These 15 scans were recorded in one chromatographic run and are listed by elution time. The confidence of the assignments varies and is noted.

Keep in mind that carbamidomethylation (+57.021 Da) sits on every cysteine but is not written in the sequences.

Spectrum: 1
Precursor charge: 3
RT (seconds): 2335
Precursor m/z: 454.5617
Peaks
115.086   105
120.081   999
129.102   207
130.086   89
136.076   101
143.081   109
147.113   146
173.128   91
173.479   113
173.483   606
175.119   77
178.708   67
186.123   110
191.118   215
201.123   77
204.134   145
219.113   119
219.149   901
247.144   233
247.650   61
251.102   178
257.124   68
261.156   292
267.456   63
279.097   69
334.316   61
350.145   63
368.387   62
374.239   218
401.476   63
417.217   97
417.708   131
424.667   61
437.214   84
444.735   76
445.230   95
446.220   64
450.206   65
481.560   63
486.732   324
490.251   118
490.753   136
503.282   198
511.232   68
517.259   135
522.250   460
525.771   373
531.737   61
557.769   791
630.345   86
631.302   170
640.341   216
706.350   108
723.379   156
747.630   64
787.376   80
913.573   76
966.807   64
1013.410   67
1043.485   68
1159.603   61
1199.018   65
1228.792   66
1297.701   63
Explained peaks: no assignments
Hits: unknown
Observed mass: 1360.663 Da
Some peaks fit a peptide that may have been co-isolated: VFAAGQM[+15.9949]HELGGK (3+), giving 147.11 = y1; 204.13 = y2; 247.14 = b2; 261.16 = y3; 374.24 = y4; 503.28 = y5; 640.34 = y6; 787.38 = y7

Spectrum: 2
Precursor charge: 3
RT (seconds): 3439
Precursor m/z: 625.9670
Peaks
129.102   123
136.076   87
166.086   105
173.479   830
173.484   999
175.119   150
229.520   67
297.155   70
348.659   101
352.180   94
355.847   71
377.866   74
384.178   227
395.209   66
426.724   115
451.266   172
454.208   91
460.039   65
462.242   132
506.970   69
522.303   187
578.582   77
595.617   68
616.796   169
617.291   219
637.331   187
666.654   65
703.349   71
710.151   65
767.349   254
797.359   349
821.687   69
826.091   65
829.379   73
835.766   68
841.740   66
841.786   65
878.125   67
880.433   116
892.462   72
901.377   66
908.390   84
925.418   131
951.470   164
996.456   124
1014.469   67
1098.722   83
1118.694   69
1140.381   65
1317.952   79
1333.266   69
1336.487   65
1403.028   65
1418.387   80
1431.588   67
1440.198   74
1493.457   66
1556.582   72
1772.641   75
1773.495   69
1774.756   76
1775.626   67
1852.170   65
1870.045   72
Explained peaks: no assignments
Hits: no confident match
Observed mass: 1874.879 Da

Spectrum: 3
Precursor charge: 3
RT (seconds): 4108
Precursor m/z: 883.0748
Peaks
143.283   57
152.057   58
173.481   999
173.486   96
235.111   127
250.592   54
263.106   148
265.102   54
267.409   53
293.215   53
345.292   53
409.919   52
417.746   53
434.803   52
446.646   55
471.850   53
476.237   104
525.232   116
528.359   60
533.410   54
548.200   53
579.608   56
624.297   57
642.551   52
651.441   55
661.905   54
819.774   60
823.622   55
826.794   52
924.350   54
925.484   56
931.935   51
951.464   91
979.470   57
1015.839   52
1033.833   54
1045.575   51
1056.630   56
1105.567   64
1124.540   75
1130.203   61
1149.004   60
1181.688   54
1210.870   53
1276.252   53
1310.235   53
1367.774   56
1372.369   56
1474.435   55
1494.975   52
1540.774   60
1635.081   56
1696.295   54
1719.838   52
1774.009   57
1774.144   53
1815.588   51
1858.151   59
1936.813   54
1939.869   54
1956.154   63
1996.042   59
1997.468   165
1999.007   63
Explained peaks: no assignments
Hits: unassigned
Observed mass: 2646.203 Da

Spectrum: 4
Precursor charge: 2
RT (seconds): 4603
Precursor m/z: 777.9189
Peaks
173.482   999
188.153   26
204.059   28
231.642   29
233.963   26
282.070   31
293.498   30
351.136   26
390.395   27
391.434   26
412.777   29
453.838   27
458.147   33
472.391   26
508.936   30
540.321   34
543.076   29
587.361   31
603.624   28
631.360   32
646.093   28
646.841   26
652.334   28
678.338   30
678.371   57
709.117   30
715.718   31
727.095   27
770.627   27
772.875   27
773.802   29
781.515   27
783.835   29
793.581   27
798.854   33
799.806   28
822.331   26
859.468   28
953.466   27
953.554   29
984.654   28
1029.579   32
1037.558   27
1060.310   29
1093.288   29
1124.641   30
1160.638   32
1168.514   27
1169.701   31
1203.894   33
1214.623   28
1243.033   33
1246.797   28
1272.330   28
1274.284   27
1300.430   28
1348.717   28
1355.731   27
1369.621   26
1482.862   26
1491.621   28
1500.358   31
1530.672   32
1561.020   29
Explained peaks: no assignments
Hits: no reliable match
Observed mass: 1553.823 Da

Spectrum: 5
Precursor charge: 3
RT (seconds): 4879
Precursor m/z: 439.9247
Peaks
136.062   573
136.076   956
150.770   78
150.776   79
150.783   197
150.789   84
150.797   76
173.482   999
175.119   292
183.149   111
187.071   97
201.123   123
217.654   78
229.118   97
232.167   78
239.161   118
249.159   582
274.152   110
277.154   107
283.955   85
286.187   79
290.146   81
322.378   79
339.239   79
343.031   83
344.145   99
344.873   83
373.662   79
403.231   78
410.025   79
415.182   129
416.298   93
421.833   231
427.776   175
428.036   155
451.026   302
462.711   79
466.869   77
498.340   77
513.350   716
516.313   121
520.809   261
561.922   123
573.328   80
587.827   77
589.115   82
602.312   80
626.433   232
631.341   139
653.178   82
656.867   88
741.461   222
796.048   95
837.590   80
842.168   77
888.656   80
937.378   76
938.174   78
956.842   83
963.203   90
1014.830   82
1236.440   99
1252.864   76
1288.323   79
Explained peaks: no assignments
Hits: unidentified
Observed mass: 1316.752 Da

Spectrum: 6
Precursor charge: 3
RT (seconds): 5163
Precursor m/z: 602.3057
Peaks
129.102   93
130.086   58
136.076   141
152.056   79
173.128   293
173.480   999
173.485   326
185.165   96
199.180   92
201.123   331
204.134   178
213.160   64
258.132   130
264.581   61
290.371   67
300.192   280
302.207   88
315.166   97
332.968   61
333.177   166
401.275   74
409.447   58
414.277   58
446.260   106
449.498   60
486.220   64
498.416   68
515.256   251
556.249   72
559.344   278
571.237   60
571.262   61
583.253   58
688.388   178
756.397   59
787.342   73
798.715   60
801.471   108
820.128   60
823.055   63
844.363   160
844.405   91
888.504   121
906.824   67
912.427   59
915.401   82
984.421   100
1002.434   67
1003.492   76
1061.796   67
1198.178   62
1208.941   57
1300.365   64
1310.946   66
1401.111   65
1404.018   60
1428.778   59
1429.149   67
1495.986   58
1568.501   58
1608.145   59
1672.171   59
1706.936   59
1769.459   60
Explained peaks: no assignments
Hits: no confident match
Observed mass: 1803.895 Da
Some peaks fit a peptide that may have been co-isolated: M[+15.9949]SHISTGGGASLELLEGK (3+), giving 204.13 = y2; 333.18 = y3; 446.26 = y4; 559.34 = y5; 688.39 = y6; 787.34 = b8; 801.47 = y7; 844.36 = b9; 888.50 = y8; 915.40 = b10; 1002.43 = b11

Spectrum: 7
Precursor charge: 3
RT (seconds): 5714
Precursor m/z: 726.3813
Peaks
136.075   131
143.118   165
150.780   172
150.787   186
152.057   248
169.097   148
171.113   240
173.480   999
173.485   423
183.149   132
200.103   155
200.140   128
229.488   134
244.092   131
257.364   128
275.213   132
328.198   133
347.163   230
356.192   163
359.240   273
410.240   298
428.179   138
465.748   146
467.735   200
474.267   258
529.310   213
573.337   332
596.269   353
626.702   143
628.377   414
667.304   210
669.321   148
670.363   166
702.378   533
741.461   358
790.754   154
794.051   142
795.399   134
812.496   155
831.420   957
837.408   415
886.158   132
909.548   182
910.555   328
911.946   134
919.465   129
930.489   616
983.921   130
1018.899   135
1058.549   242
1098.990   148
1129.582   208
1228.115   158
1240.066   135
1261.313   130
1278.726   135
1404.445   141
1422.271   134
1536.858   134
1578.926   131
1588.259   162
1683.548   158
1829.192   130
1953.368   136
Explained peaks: no assignments
Hits: unidentified
Observed mass: 2176.122 Da

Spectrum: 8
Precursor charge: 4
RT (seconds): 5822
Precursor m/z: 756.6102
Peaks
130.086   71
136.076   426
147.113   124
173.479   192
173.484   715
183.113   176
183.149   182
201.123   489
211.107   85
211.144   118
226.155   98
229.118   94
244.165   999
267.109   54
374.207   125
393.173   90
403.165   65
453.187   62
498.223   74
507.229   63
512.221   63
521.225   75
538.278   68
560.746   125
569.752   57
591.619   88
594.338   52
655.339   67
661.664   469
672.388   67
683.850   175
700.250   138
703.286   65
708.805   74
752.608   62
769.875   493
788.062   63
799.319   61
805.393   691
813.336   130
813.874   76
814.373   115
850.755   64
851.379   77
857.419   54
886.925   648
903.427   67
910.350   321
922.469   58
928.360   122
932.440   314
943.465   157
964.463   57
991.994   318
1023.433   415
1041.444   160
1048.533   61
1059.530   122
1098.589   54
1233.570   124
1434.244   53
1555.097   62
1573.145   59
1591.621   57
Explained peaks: 130.09 = y1-NH3; 136.08 = Y immonium; 147.11 = y1; 183.15 = internal IP-CO; 201.12 = a2; 211.11 = b2-H2O; 211.14 = internal IP; 226.16 = y2-H2O; 229.12 = b2; 244.17 = y2; 267.11 = internal HE; 374.21 = internal PLY; 403.17 = internal ICE; 453.19 = internal WHE; 512.22 = b8-H2O++; 521.23 = b8++; 560.75 = b9-H2O++; 569.75 = b9++; 591.62 = y15+++; 655.34 = y10++; 661.66 = y17+++; 683.85 = y11++; 769.88 = y13++; 788.06 = y20+++; 799.32 = b6; 805.39 = y14++; 886.93 = y15++; 903.43 = y22+++; 910.35 = b7-H2O; 922.47 = y7; 928.36 = b7; 932.44 = y23+++; 943.47 = y16++; 991.99 = y17++; 1023.43 = b8-H2O; 1041.44 = b8; 1048.53 = y18++; 1059.53 = y8; 1233.57 = b10-H2O
Hits:
- EVSCWHEIPLYAGDGHLHYICEIPK (high)
Modified residues: only the fixed ones
Monoisotopic mass: 3022.4106 Da
Observed mass: 3022.412 Da

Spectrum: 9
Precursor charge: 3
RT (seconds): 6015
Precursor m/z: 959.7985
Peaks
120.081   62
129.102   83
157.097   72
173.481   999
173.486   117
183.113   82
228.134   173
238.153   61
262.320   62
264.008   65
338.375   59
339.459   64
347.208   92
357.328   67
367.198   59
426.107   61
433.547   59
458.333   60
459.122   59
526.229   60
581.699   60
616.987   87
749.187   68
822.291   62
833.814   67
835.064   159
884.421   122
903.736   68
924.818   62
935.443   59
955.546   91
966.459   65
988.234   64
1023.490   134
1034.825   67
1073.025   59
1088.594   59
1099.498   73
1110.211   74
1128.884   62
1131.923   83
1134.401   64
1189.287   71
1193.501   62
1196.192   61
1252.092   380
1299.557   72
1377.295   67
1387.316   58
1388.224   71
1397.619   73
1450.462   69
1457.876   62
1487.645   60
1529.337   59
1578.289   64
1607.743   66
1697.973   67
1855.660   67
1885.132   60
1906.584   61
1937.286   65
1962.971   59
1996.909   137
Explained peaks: no assignments
Hits: no reliable match
Observed mass: 2876.374 Da

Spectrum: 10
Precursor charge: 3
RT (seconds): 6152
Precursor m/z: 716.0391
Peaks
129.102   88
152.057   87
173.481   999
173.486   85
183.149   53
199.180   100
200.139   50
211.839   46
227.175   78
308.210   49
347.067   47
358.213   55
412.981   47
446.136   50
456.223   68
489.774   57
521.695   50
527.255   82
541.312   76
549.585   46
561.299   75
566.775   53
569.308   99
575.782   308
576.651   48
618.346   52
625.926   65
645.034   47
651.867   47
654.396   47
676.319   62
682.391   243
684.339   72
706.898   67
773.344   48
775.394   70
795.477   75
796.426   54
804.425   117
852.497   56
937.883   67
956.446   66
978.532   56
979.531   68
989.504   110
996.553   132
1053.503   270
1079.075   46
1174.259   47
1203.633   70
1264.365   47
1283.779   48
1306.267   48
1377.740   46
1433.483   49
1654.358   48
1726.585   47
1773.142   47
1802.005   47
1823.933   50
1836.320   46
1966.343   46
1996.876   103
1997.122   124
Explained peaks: 129.10 = y1-H2O; 183.15 = a2; 358.21 = internal PFI; 456.22 = internal PNPF; 527.26 = y9++; 541.31 = a5; 566.78 = y10-H2O++; 569.31 = b5; 575.78 = y10++; 654.40 = a6; 676.32 = y13++; 682.39 = b6; 684.34 = y5; 795.48 = b7; 852.50 = b8; 956.45 = y8; 978.53 = b10-H2O; 979.53 = b10-NH3; 989.50 = y9-CH4SO; 996.55 = b10; 1053.50 = y9
Hits:
- LPNPFIIGSGPPGTNYQVM[+15.9949]K (fairly high)
Modified residues: oxidation on M19
Monoisotopic mass: 2145.0929 Da
Observed mass: 2145.095 Da

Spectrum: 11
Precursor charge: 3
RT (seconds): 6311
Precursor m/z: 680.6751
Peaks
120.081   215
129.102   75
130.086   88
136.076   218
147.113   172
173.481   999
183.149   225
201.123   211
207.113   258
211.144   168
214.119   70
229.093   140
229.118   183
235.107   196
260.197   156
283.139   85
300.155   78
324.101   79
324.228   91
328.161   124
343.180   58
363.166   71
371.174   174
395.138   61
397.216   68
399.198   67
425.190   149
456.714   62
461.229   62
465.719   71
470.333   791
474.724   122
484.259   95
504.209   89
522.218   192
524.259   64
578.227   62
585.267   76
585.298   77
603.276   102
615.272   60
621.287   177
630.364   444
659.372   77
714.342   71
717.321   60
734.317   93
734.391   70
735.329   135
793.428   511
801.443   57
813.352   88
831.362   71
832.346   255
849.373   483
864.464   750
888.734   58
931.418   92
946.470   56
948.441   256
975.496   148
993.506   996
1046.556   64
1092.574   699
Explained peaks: 120.08 = F immonium; 129.10 = y1-H2O; 130.09 = y1-NH3; 136.08 = Y immonium; 147.11 = y1; 183.15 = internal PI-CO; 201.12 = internal VE-CO; 207.11 = a2; 211.14 = internal PI; 214.12 = internal VN; 229.09 = internal NN; 229.12 = internal VE; 235.11 = b2; 260.20 = y2; 300.16 = internal VEA; 324.10 = internal YC; 324.23 = internal PII; 328.16 = internal VNN; 371.17 = internal CPI; 395.14 = internal AYC; 397.22 = y6++; 399.20 = internal AVNN; 470.33 = y4; 484.26 = internal CPII; 504.21 = b5-H2O; 522.22 = b5; 603.28 = b6-H2O; 621.29 = b6; 630.36 = y5; 717.32 = b7-H2O; 735.33 = b7; 793.43 = y6; 831.36 = b8-H2O; 832.35 = b8-NH3; 849.37 = b8; 864.46 = y7; 931.42 = b9-NH3; 948.44 = b9; 975.50 = y8-H2O; 993.51 = y8; 1092.57 = y9
Hits:
- FSTDAVNNVVEAYCPIIK (high)
Modified residues: only the fixed ones
Monoisotopic mass: 2039.0034 Da
Observed mass: 2039.003 Da

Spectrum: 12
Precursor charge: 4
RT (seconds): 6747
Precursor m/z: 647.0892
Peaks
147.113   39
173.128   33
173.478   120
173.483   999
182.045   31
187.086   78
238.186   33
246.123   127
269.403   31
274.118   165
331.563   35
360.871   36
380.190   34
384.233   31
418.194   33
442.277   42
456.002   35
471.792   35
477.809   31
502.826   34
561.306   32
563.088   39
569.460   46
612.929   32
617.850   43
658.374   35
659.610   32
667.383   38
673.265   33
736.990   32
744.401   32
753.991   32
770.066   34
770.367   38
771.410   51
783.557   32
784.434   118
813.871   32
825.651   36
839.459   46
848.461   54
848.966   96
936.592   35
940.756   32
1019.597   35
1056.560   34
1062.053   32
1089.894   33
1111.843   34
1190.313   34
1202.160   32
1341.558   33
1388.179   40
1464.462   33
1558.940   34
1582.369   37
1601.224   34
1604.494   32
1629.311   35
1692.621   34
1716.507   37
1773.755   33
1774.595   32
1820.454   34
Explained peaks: 147.11 = y1; 246.12 = a2; 274.12 = b2; 617.85 = y11++; 658.37 = y12-H2O++; 667.38 = y12++; 771.41 = y21+++; 784.43 = y14++; 839.46 = y15-H2O++; 848.46 = y15++; 848.97 = y15++ 13C; 1019.60 = y9; 1056.56 = y19++
Hits:
- SWLSSESLQSFVSQHTHSIIALK (fairly high)
Modified residues: none
Monoisotopic mass: 2584.3286 Da
Observed mass: 2584.328 Da

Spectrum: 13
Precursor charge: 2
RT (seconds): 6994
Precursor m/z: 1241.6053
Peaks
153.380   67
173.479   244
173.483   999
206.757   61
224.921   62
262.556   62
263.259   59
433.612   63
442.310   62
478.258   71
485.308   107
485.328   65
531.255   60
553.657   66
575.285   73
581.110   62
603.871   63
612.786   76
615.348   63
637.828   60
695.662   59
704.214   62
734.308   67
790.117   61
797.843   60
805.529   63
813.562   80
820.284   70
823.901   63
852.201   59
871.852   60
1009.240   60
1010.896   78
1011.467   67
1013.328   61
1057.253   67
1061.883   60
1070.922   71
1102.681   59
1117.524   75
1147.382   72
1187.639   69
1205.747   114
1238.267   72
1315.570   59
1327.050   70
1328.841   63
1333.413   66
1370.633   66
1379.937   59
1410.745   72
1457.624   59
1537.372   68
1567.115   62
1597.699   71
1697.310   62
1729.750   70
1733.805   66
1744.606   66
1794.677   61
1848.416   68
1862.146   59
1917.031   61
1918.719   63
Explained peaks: no assignments
Hits: no reliable match
Observed mass: 2481.196 Da

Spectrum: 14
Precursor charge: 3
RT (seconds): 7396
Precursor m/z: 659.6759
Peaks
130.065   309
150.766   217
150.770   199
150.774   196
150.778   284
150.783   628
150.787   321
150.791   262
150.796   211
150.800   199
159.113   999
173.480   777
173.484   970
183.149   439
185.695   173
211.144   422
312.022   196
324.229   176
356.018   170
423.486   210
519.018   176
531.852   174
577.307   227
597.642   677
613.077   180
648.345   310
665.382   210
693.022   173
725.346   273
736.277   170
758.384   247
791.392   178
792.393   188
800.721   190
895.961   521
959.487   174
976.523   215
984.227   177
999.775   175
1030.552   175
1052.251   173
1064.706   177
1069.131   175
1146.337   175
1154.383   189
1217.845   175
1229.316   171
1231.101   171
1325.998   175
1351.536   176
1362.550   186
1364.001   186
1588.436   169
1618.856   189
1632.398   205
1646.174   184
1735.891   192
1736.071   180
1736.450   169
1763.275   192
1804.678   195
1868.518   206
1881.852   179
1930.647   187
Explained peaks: no assignments
Hits: unassigned
Observed mass: 1976.006 Da

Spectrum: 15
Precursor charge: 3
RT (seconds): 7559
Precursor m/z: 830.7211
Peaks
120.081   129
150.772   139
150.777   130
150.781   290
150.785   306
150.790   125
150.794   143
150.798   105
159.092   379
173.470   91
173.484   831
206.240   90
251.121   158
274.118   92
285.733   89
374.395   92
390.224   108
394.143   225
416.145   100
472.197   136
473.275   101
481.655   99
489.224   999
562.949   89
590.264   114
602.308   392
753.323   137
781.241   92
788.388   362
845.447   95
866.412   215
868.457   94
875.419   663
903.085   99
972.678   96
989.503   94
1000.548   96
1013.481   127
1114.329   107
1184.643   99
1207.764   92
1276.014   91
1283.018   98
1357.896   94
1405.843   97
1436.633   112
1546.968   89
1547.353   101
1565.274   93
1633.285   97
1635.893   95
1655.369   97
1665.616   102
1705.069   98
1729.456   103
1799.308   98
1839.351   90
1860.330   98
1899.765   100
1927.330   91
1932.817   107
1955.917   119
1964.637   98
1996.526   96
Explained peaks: 120.08 = F immonium; 159.09 = W immonium; 251.12 = a2; 394.14 = b3; 472.20 = y4-NH3; 473.28 = internal PVYL; 489.22 = y4; 590.26 = b5; 602.31 = y5; 753.32 = b6; 788.39 = y6; 866.41 = b7; 875.42 = y7; 1013.48 = b8
Hits:
- MFDPVYLFDEGSTISWIPCGR (fairly high)
Modified residues: only the fixed ones
Monoisotopic mass: 2489.1396 Da
Observed mass: 2489.141 Da

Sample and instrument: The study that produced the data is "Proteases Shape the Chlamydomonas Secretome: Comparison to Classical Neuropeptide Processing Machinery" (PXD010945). Organism of origin: Chlamydomonas reinhardtii. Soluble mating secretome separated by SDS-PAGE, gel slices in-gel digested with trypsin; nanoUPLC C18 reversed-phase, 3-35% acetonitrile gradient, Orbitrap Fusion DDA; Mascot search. Recorded for this sample: material: soluble secretome of mating gametes; extract: SDS-PAGE gel slice, tryptic digest. Proteins were digested with trypsin. The mass spectrometer used was Orbitrap Fusion, with HCD as the fragmentation method.